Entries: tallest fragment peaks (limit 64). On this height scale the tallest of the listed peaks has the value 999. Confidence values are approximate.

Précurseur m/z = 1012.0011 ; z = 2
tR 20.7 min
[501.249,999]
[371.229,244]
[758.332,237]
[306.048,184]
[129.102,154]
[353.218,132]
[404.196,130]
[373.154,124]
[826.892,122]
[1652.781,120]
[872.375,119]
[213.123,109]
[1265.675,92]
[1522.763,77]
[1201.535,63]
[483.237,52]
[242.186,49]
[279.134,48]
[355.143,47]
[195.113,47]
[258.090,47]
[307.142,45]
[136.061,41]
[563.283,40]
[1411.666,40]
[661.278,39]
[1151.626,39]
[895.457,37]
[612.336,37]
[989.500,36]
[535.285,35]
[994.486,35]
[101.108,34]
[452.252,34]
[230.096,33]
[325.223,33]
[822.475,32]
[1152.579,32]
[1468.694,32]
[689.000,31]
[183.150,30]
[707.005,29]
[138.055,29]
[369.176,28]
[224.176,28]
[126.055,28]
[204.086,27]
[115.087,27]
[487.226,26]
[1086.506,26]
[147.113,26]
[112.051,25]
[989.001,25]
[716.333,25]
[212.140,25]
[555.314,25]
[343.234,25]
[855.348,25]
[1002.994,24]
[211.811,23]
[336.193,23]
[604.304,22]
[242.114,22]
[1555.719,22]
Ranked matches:
* KLEPSGPIS(fo)TINPC(cam)PPC(cam)K (prob. 0.85)
Elemental formula: C87H143N23O28S2
Calculated mass: 2021.9914 Da
Error: -1.9 ppm
Intensity explained: 74%
Backbone bonds with an ion: 14 of 17
Order taken from the database: K1-L2, P7-I8, T10-I11
Interpreted peaks: 101.108 = a1; 129.102 = y1-H2O; 147.113 = y1; 195.113 = int(PP); 224.176 = b2-H2O; 230.096 = int(PC(cam)-CO); 242.114 = int(PSG); 242.186 = b2; 258.090 = int(PC(cam)); 307.142 = y2; 343.234 = a3; 353.218 = b3-H2O; 355.143 = int(PC(cam)P); 371.229 = b3; 404.196 = y3; 452.252 = int(PSGPI); 483.237 = y4-H2O; 501.249 = y4; 555.314 = b5; 612.336 = b6; 661.278 = y5; 758.332 = y6; 822.475 = b8; 826.892 = y15^2; 855.348 = y7-NH3; 872.375 = y7; 1002.994 = parent-H2O^2; 1086.506 = y9; 1151.626 = b11; 1201.535 = y10; 1265.675 = b12; 1411.666 = y12; 1468.694 = y13; 1522.763 = b14; 1555.719 = y14; 1652.781 = y15

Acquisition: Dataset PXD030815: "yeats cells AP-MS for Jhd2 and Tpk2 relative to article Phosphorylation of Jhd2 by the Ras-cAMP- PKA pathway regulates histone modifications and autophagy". This sample is of Saccharomyces cerevisiae origin. Conditions of this sample: material: affinity-purified protein complexes from cell lysate; medium: YPD rich medium; time: grown to OD600 1.0; extract: anti-FLAG or IgG bead affinity purification, on-bead trypsin digest. Protein digestion was performed with trypsin. Fragment spectra were generated by HCD and measured on Q Exactive HF.